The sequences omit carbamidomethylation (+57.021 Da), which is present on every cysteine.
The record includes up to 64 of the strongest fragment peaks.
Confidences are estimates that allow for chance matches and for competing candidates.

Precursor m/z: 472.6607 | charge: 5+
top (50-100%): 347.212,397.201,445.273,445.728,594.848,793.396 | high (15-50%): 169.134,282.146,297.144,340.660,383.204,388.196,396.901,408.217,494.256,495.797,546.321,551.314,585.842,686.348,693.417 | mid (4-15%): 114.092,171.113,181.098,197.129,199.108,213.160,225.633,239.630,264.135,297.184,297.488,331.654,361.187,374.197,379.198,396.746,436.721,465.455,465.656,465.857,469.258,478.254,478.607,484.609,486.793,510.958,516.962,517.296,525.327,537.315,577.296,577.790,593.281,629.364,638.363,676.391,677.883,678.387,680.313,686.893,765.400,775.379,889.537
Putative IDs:
1. SRPHDSLPPPSPTTPVPAPRPR	99%
Modified residues: none | Chemical formula: C104H167N33O30 | Theoretical neutral mass: 2358.2557 Da | Matched intensity: 83% | Protein: Docking protein 2 (DOK2, O60496) | Residues: 272-293 | Observed mass: 2358.267 Da | Stretches of unproven order: S1-H4, P17-A18, P19-R22
Annotated peaks: b_7++ = 397.201; b_8++ = 445.728; y_8++ = 445.273; y_11++ = 594.848; y_6++ = 347.212; b_7 = 793.396; y_6 = 693.417; y_9++ = 495.797; b_6++ = 340.660; y_10++ = 546.321; b_7-H2O++ = 388.196; b_9++ = 494.256; PV-CO internal = 169.134; PPS internal = 282.146; y_11+++ = 396.901; y_11-H2O++ = 585.842; b_5++ = 297.144; PPPS internal = 379.198; b_6-H2O++ = 331.654; a_7 = 765.400; y_6-NH3 = 676.391; y_12++ = 638.363; b_6 = 680.313; y_13-H2O++ M+1 = 678.387; y_8 = 889.537; y_13-H2O++ = 677.883; b_8+++ = 297.488; PV internal = 197.129; PT-H2O internal = 181.098; PT internal = 199.108; PT-CO internal = 171.113; b_7-H2O = 775.379; b_11-H2O++ = 577.296; y_10-H2O++ = 537.315; PPS-H2O internal = 264.135; y_8+++ = 297.184; b_5 = 593.281; b_8-H2O++ = 436.721; precursor-NH3^5 = 469.258; y_7++ = 396.746; y_4 = 525.327; y_9-H2O++ = 486.793; y_12-H2O++ = 629.364; b_4 = 478.254; b_11-NH3++ = 577.790; b_4++ = 239.630; y_13++ = 686.893

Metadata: The sample was sourced from Homo sapiens. Fragmentation used: HCD.